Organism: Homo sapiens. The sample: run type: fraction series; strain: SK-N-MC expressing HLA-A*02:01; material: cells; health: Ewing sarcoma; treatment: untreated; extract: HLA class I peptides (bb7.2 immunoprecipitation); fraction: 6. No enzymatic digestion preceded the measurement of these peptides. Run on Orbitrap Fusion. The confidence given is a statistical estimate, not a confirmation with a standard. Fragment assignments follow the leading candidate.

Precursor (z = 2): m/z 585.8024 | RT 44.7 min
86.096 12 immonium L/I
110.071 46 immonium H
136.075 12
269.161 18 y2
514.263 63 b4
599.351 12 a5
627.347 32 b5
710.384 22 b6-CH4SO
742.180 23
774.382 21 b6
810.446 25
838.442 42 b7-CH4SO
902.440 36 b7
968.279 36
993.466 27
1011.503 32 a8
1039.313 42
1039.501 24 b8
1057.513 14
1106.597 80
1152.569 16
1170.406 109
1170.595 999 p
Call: RLEDIM(+15.99)QHL, 90%
Mods: oxidation on M6; Bond coverage: 5 of 8; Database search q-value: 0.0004; Measured neutral mass: 1169.590 Da